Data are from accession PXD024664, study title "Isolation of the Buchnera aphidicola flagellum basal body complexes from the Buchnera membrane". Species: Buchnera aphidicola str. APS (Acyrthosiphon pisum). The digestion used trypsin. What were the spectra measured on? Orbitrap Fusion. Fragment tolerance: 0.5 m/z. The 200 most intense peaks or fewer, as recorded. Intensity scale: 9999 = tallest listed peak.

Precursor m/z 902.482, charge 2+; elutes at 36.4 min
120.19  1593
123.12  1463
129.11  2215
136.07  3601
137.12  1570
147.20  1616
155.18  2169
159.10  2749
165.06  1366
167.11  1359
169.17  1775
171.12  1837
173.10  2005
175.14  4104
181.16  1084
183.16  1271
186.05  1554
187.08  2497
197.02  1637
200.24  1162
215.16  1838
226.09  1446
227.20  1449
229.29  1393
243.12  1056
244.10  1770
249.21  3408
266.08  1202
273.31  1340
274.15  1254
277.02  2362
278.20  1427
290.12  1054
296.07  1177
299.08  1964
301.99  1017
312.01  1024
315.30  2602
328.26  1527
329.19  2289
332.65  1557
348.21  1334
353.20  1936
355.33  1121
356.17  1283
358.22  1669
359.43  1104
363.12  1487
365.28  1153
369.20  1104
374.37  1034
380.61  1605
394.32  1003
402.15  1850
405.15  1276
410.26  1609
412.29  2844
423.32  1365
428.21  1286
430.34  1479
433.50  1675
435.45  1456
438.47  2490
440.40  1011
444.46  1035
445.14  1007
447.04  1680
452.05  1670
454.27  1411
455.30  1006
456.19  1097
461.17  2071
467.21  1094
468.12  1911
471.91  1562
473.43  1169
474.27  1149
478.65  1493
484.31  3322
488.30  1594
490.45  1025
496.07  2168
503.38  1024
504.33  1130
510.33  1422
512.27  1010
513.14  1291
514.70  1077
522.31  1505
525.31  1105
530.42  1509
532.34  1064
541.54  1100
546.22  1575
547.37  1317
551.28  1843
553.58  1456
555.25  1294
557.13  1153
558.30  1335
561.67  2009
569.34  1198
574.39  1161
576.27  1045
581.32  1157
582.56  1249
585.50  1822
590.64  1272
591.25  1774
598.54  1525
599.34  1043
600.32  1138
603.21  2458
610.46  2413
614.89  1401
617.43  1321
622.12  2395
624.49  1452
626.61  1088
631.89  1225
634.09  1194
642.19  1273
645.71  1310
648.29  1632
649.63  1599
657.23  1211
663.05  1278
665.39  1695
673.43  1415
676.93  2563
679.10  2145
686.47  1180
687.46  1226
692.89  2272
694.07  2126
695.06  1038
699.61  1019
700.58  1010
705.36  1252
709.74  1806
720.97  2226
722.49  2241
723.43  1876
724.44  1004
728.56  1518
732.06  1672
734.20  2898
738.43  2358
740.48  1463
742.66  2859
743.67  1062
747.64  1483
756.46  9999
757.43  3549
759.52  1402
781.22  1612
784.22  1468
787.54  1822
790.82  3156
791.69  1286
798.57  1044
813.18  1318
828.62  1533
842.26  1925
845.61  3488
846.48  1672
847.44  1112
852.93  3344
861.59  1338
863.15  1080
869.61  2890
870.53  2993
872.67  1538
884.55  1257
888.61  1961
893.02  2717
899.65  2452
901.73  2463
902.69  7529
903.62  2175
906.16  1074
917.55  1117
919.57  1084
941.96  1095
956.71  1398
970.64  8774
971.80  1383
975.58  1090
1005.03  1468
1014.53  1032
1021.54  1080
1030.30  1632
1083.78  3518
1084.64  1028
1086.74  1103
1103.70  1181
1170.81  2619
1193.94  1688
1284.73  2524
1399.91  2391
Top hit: IYQDNSLTIGNTPLVR [99%]
Elemental formula: C79H130N22O26 | Calculated monoisotopic mass: 1802.9527 Da | Intensity explained: 15% | Protein: Cysteine synthase (cysK, P57171) | Residues: 4-19 | Observed mass: 1802.949 Da | Order not fixed by the main ion series: I1-D4, G10-N11, P13-V15
Peak assignments: immonium Y (136.07) | y1 (175.14) | a2 (249.21) | y4 (484.31) | y5 (585.50) | y7 (756.46) | y7 13C (757.43) | y8 (869.61) | y9 (970.64) | y9 13C (971.80) | y10 (1083.78) | y10 13C (1084.64) | y11 (1170.81) | y12 (1284.73)